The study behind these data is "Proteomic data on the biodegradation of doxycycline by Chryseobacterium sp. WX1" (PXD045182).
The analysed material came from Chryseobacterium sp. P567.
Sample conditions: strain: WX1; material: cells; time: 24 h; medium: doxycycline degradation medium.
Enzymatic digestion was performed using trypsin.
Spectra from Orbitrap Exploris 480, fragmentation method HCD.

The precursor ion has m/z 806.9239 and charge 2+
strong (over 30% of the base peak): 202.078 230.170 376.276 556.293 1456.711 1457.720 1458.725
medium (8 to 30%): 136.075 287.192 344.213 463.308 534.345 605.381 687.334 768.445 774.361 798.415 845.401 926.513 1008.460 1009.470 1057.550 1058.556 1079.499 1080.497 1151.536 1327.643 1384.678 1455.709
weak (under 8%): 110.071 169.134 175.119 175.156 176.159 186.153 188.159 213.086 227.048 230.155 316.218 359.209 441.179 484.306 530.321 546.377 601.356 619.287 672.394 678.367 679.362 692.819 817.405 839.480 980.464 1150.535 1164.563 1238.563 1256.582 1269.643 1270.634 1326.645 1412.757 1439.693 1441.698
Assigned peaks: 136.075 = immonium Y | 230.170 = tag ion | 287.192 = b1 | 316.218 = a2 | 344.213 = b2 | 376.276 = y1 | 463.308 = y2 | 534.345 = y3 | 556.293 = b4 | 605.381 = y4 | 687.334 = b5 | 768.445 = y5 | 774.361 = b6 | 798.415 = precursor-NH3++ | 817.405 = a7 | 839.480 = y6 | 845.401 = b7 | 926.513 = y7 | 980.464 = a8 | 1008.460 = b8 | 1057.550 = y8 | 1079.499 = b9 | 1080.497 = b9 iso1 | 1150.535 = b10 | 1269.643 = y10 | 1326.645 = y11
Best candidate: (+229.16)-GGPN(+0.98)MSAYAASK(+229.16)
Reliability: 0.98
Next best: -
PTMs: a TMT 6/10/11-plex tag on the N-terminus, deamidation on N4 and a TMT 6/10/11-plex tag on K12
Chemical formula: C64[13C]8H115N15[15N]2O22S
Calculated mass: 1611.8332 Da
Error: +0.0 ppm
Backbone bonds with an ion: 10 of 11
Observed mass: 1611.833 Da
Residues whose order the peaks leave open: P3-N4